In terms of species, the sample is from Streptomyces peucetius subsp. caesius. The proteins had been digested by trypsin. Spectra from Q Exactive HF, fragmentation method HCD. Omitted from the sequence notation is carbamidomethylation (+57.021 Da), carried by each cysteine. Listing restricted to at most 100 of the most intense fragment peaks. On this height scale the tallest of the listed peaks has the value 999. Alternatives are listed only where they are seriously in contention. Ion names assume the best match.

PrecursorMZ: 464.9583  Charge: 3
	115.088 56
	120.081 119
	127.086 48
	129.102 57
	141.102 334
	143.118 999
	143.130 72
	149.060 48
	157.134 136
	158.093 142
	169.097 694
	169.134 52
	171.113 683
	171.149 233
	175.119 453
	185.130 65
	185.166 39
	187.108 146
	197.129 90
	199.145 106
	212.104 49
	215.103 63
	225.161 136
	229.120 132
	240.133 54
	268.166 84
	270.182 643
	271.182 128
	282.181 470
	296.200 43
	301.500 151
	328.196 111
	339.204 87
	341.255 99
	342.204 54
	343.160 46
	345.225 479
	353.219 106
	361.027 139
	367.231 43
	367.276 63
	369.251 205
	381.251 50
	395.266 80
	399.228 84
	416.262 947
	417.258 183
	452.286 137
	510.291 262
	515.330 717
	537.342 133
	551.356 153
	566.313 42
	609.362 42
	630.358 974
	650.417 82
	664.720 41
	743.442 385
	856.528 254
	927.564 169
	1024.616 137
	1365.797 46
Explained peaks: {"175.119": "y1", "345.225": "y3", "416.262": "y4", "515.330": "y5", "630.358": "y6", "743.442": "y7", "856.528": "y8", "927.564": "y9", "1024.616": "y10", "171.113": "b2", "270.182": "b3", "369.251": "b4", "537.342": "b6", "158.093": "y1-NH3", "328.196": "y3-NH3", "143.118": "a2", "341.255": "a4", "141.102": "int PA-CO", "157.134": "int AL-CO", "169.097": "int PA", "169.134": "int VP-CO", "171.149": "int VV-CO", "185.130": "int AL", "187.108": "int DV-CO", "197.129": "int VP", "199.145": "int VV", "215.103": "int DV", "229.120": "int LD", "268.166": "int VPA", "282.181": "int PAL", "296.200": "int VVP", "342.204": "int LLD", "343.160": "int DVAG", "381.251": "int VPAL", "395.266": "int VVVP", "510.291": "int PALLD", "609.362": "int PALLDV"}
Proposed peptides:
  AVVVPALLDVAGLR | near certain
Modified residues: none
Calculated mass: 1391.8500 Da
Mass error: +2.2 ppm
Cleavages seen: 11 of 13
Precursor neutral mass: 1391.853 Da